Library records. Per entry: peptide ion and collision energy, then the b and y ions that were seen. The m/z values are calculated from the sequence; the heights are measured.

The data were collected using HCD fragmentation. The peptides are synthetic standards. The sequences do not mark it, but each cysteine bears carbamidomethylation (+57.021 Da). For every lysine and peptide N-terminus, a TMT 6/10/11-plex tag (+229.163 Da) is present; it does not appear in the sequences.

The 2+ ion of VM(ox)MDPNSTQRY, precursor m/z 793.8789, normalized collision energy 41
182.0812  3.0 = y1
329.2386  15.0 = b1
338.1823  2.0 = y2
466.2408  2.0 = y3
476.2740  3.0 = b2
567.2885  2.0 = y4
654.3206  3.0 = y5
703.3419  6.0 = b10^2+
722.3414  8.0 = b4
768.3635  1.0 = y6
865.4163  100.0 = y7
980.4432  1.0 = y8
1111.4836  1.0 = y9

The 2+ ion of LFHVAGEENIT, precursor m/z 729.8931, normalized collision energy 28
233.1496  1.0 = y2
343.2543  1.0 = b1
399.2472  4.0 = b5^2+
427.7579  3.0 = b6^2+
490.3227  2.0 = b2
492.2792  12.0 = b7^2+
556.8005  26.0 = b8^2+
613.8220  100.0 = b9^2+
627.3816  8.0 = b3
670.3640  35.0 = b10^2+
726.4500  8.0 = b4
797.4871  6.0 = b5
854.5086  1.0 = b6
983.5512  2.0 = b7
1112.5938  2.0 = b8
1226.6367  2.0 = b9

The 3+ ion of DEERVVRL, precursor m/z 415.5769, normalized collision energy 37
132.1019  11.0 = y1
288.2030  11.0 = y2
321.7241  15.0 = y5^2+
345.1971  42.0 = b1
380.1954  25.0 = b4^2+
386.2454  57.0 = y6^2+
387.2714  18.0 = y3
429.7296  10.0 = b5^2+
450.7667  17.0 = y7^2+
474.2397  100.0 = b2
479.2638  11.0 = b6^2+
486.3398  26.0 = y4
557.3143  3.0 = b7^2+
603.2823  16.0 = b3

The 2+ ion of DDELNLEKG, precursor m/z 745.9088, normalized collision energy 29
345.1971  44.0 = b1
433.2972  75.0 = y2
460.2241  100.0 = b2
562.3398  39.0 = y3
589.2667  50.0 = b3
675.4238  26.0 = y4
702.3508  34.0 = b4
708.3928  87.0 = b8^2+
789.4668  32.0 = y5
816.3937  38.0 = b5
902.5508  23.0 = y6
929.4777  27.0 = b6
1031.5934  42.0 = y7
1058.5204  38.0 = b7
1146.6204  20.0 = y8

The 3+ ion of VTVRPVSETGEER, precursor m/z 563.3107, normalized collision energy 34
175.1190  48.0 = y1
304.1616  100.0 = y2
329.2386  15.0 = b1
343.2315  52.0 = b4^2+
430.2863  11.0 = b2
441.2921  3.0 = b6^2+
484.8082  3.0 = b7^2+
490.2256  4.0 = y4
502.2382  6.0 = y9^2+
529.3547  9.0 = b3
549.3295  28.0 = b8^2+
580.2888  1.0 = y10^2+
591.2733  15.0 = y5
599.8533  8.0 = b9^2+
628.3640  14.0 = b10^2+
629.8229  2.0 = y11^2+
680.3468  10.0 = y12^2+
685.4558  2.0 = b4
692.8853  95.0 = b11^2+
720.3159  4.0 = y6
757.4066  29.0 = b12^2+
807.3479  14.0 = y7
906.4163  2.0 = y8
1003.4691  15.0 = y9

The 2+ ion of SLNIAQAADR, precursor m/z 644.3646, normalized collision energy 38
175.1190  100.0 = y1
290.1459  4.0 = y2
317.2022  29.0 = b1
361.1830  4.0 = y3
430.2863  14.0 = b2
432.2201  7.0 = y4
544.3292  43.0 = b3
560.2787  3.0 = y5
631.3158  13.0 = y6
657.4133  30.0 = b4
728.4504  24.0 = b5
744.3999  5.0 = y7
856.5090  12.0 = b6
858.4428  9.0 = y8
927.5461  5.0 = b7
971.5269  8.0 = y9
998.5832  3.0 = b8
1113.6101  12.0 = b9

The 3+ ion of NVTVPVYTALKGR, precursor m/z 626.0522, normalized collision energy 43
175.1190  26.0 = y1
232.1404  10.0 = y2
295.2028  3.0 = y3^2+
344.2131  72.0 = b1
351.7448  3.0 = y4^2+
387.2634  7.0 = y5^2+
437.7872  7.0 = y6^2+
443.2816  55.0 = b2
519.3189  11.0 = y7^2+
544.3292  100.0 = b3
568.8531  3.0 = y8^2+
589.3983  6.0 = y3
617.3795  47.0 = y9^2+
643.3976  99.0 = b4
666.9137  4.0 = y10^2+
702.4824  7.0 = y4
717.4375  5.0 = y11^2+
740.4504  3.0 = b5
766.9717  2.0 = y12^2+
773.5195  10.0 = y5
839.5188  16.0 = b6
851.5188  3.0 = b12^2+
874.5671  13.0 = y6
1037.6305  16.0 = y7
1103.6299  1.0 = b8
1136.6989  5.0 = y8
1233.7517  42.0 = y9
1332.8201  3.0 = y10
1433.8678  2.0 = y11